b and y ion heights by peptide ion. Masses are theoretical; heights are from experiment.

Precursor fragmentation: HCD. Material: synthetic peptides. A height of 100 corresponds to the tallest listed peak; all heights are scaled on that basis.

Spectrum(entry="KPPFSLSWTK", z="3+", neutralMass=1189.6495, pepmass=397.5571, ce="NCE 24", peak_mz=[521.272, 557.308, 248.160, 634.356, 434.240, 470.276, 721.388, 226.155, 323.208, 670.392, 261.140, 522.779, 147.113, 279.158, 317.682], rel=[100, 46, 24, 22, 21, 20, 17, 11, 11, 10, 9, 9, 8, 3, 2], label=["y4", "b5", "y2", "y5", "y3", "b4", "y6", "b2", "b3", "b6", "y4²⁺", "b9²⁺", "y1", "b5²⁺", "y5²⁺"])

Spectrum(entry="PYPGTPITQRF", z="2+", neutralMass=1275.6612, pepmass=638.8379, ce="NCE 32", peak_mz=[1016.552, 761.430, 508.780, 919.500, 261.123, 551.294, 381.219, 862.478, 166.086, 664.378, 590.311, 1179.616, 431.743, 450.246, 322.187], rel=[100, 66, 30, 21, 20, 12, 9, 8, 7, 6, 5, 4, 2, 2, 1], label=["y9", "y6", "y9²⁺", "y8", "b2", "y4", "y6²⁺", "y7", "y1", "y5", "y10²⁺", "y10", "y7²⁺", "y3", "y2"])

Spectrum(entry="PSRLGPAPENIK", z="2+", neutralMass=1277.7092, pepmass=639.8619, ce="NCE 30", peak_mz=[510.267, 679.389, 1019.527, 147.113, 566.809, 600.335, 905.484, 1132.611, 260.197, 374.240, 511.299, 453.246, 341.193, 591.336, 938.531, 768.425, 825.446, 388.724, 340.198, 547.819, 776.441, 185.092, 503.282], rel=[100, 77, 63, 46, 37, 34, 34, 28, 23, 19, 19, 17, 11, 9, 9, 8, 8, 6, 3, 3, 3, 2, 2], label=["b10²⁺", "b7", "b10", "y1", "b11²⁺", "y5", "b9", "b11", "y2", "y3", "b5", "b9²⁺", "b3", "y11²⁺", "y9", "y7", "y8", "b8²⁺", "b7²⁺", "y10²⁺", "b8", "b2", "y4"])

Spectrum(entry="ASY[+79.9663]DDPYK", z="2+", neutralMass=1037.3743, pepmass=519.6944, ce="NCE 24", peak_mz=[484.176, 407.229, 880.312, 632.160, 967.344, 159.076, 147.113, 637.283, 517.133, 522.256, 310.176, 892.276, 402.106, 729.213], rel=[100, 99, 63, 56, 31, 24, 20, 16, 11, 9, 7, 6, 5, 2], label=["y7²⁺", "y3", "y6", "b5", "y7", "b2", "y1", "y5", "b4", "y4", "y2", "b7", "b3", "b6"])

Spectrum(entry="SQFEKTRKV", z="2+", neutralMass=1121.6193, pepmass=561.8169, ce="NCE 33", peak_mz=[907.536, 216.098, 760.468, 454.272, 631.425, 363.166, 503.277, 518.301, 402.282, 877.453], rel=[100, 72, 48, 41, 39, 12, 10, 10, 9, 5], label=["y7", "b2", "y6", "y7²⁺", "y5", "b3", "b8²⁺", "y8²⁺", "y3", "b7"])

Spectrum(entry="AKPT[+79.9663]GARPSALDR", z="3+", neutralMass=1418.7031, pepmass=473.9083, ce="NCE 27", peak_mz=[610.793, 200.139, 471.759, 175.119, 658.352, 381.687, 407.730, 623.303, 329.680, 674.840, 403.230, 443.249], rel=[100, 59, 44, 17, 11, 5, 3, 3, 2, 2, 1, 1], label=["y11²⁺", "b2", "y9²⁺", "y1", "y6", "b7²⁺", "y7²⁺", "b12²⁺", "y6²⁺", "y12²⁺", "y3", "y8²⁺"])

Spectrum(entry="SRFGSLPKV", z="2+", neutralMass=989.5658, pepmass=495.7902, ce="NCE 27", peak_mz=[648.346, 343.234, 373.203, 437.251, 535.262, 246.181, 873.494, 324.677, 745.399, 747.440, 118.086], rel=[100, 24, 9, 5, 5, 3, 3, 2, 2, 2, 1], label=["b6", "y3", "b7²⁺", "b8²⁺", "b5", "y2", "b8", "b6²⁺", "b7", "y7", "y1"])

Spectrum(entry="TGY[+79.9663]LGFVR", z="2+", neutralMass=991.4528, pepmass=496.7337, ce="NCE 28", peak_mz=[478.277, 591.361, 402.106, 834.391, 891.412, 159.076, 446.210, 175.119, 421.256, 274.187, 515.190, 572.212, 719.280], rel=[100, 86, 67, 62, 47, 26, 22, 16, 16, 15, 9, 3, 2], label=["y4", "y5", "b3", "y6", "y7", "b2", "y7²⁺", "y1", "y3", "y2", "b4", "b5", "b6"])

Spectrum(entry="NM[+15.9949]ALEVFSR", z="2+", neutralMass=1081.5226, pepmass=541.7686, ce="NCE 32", peak_mz=[821.452, 750.414, 637.330, 262.086, 508.288, 333.123, 409.219, 262.151, 175.119, 446.207, 484.747, 575.249], rel=[100, 68, 58, 50, 32, 23, 21, 7, 5, 3, 2, 2], label=["y7", "y6", "y5", "b2", "y4", "b3", "y3", "y2", "y1", "b4", "y8²⁺", "b5"])

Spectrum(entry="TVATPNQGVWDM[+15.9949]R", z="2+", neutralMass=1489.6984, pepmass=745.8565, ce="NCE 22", peak_mz=[559.756, 1118.505, 610.280, 373.208, 645.798, 201.123, 272.160, 623.261, 322.154, 779.350, 1290.590, 1219.552, 437.181, 1054.532, 868.452, 175.119, 695.333, 712.362, 722.329, 907.409, 1021.452], rel=[100, 66, 56, 50, 41, 33, 27, 19, 12, 11, 11, 9, 8, 6, 5, 3, 3, 3, 3, 3, 3], label=["y9²⁺", "y9", "y10²⁺", "b4", "y11²⁺", "b2", "b3", "y4", "y2", "y6", "y11", "y10", "y3", "b10", "b9", "y1", "y12²⁺", "b7", "y5", "y7", "y8"])

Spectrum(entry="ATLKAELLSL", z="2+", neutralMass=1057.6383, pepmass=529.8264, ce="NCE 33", peak_mz=[219.134, 727.435, 132.102, 840.519, 614.351, 485.308, 927.551, 173.092, 464.279, 332.218, 414.271, 773.477, 886.561], rel=[100, 66, 43, 29, 26, 7, 7, 6, 5, 3, 3, 3, 3], label=["y2", "b7", "y1", "b8", "b6", "b5", "b9", "b2", "b9²⁺", "y3", "b4", "y7", "y8"])

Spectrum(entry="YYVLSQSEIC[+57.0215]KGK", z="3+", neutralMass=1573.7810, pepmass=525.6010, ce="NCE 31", peak_mz=[624.834, 575.300, 518.758, 327.134, 1036.509, 821.419, 706.366, 492.260, 605.344, 204.134, 734.387, 1149.593, 949.477, 426.202, 475.242, 332.229, 147.113, 411.213, 539.286, 626.318, 303.176], rel=[100, 79, 70, 53, 52, 46, 34, 26, 20, 13, 13, 12, 11, 10, 10, 9, 4, 3, 2, 2, 1], label=["y11²⁺", "y10²⁺", "y9²⁺", "b2", "y9", "y7", "y12²⁺", "y4", "y5", "y2", "y6", "y10", "y8", "b3", "y8²⁺", "y3", "y1", "y7²⁺", "b4", "b5", "y5²⁺"])

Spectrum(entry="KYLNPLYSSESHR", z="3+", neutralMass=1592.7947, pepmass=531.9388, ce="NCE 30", peak_mz=[702.317, 729.429, 615.284, 519.293, 865.380, 538.262, 399.210, 351.662, 528.253, 433.194, 616.345, 892.493, 175.119, 308.146, 1075.517, 978.464, 308.676, 312.178, 405.250, 200.109, 264.630, 446.750, 489.736, 490.266], rel=[100, 71, 53, 47, 41, 30, 25, 21, 21, 14, 14, 12, 10, 10, 7, 6, 5, 5, 3, 2, 2, 2, 2, 2], label=["y6", "b6", "y5", "b4", "y7", "y9²⁺", "y3", "y6²⁺", "y4", "y7²⁺", "b5", "b7", "y1", "y5²⁺", "y9", "y8", "b5²⁺", "y2", "b3", "y3²⁺", "y4²⁺", "b7²⁺", "y8²⁺", "b8²⁺"])

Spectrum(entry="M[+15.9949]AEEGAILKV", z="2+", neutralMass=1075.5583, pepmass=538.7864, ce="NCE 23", peak_mz=[858.493, 246.181, 219.080, 831.392, 729.451, 718.308, 359.265, 600.408, 348.122, 480.247, 605.224, 929.530, 477.165, 472.349, 543.386, 118.086, 534.186, 959.487, 429.750], rel=[100, 93, 88, 78, 68, 61, 52, 51, 48, 40, 31, 28, 26, 24, 10, 8, 5, 4, 2], label=["y8", "y2", "b2", "b8", "y7", "b7", "y3", "y6", "b3", "b9²⁺", "b6", "y9", "b4", "y4", "y5", "y1", "b5", "b9", "y8²⁺"])